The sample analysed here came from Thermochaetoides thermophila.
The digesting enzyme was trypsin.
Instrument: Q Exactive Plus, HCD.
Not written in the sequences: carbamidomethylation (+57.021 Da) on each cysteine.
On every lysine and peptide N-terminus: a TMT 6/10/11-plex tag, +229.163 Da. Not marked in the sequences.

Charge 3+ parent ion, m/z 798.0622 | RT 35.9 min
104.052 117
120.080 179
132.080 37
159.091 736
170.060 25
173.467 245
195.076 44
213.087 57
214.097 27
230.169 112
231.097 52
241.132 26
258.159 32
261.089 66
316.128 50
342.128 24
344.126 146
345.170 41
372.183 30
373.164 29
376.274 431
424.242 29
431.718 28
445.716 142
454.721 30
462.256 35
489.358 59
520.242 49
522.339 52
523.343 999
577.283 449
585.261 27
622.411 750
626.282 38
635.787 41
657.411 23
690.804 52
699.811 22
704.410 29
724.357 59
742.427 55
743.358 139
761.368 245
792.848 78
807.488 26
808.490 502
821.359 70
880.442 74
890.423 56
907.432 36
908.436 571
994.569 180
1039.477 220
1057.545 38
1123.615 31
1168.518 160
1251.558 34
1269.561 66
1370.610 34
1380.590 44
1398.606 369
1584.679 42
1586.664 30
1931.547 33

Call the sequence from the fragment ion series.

From precursor m/z 798.0622 and charge 3+, the neutral mass comes to 2391.165 Da.

Starting from water plus a proton (19.018), the y series reads from the C-terminus:
y1 376.274: +357.256 = K(+229.16)
y2 523.343: +147.069 = F
y3 622.411: +99.068 = V
y4 808.490: +186.079 = W
y5 994.569: +186.079 = W
y6 1123.615: +129.046 = E
Delta mass, final y ion to intact peptide (MH+): 1268.56 = a gap that this step does not resolve

b series, N-terminal residue first, counted from a proton (1.007):
b2 462.256: +461.249 = possibly M + T, after taking off the terminal +229.16
b3 577.283: +115.027 = D
b5 761.368: +184.085 = possibly P + S
b6 908.436: +147.068 = F
b7 1039.477: +131.041 = M
b8 1168.518: +129.041 = E
b9 1269.561: +101.043 = T
b10 1398.606: +129.045 = E
b11 1584.679: +186.073 = W

From these steps alone: <gap 461.249>D<gap 184.085>FMETEWWVFK.

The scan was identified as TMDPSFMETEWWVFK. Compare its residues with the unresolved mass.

461.249: (tmt)-TM, 461.251 by calculation
184.085: PS, 184.085 by calculation
Whole peptide: calculated 2391.169 Da, measured 2391.165.

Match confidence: almost certain
Explained peaks:
immonium M 104.05
immonium F 120.08
immonium W 159.09
int(DP) 213.09
intact tag 230.17
int(ET) 231.10
int(ME) 261.09
int(EW) 316.13
int(MDP) 344.13
int(WW-CO) 345.17
int(WW) 373.16
y1 376.27
b2 462.26
y2 523.34
b3 577.28
y3 622.41
b5-H2O 743.36
b5 761.37
y4 808.49
a6 880.44
b6-H2O 890.42
b6 908.44
y5 994.57
b7 1039.48
y6 1123.62
b8 1168.52
b9-H2O 1251.56
b9 1269.56
a10 1370.61
b10-H2O 1380.59
b10 1398.61
b11 1584.68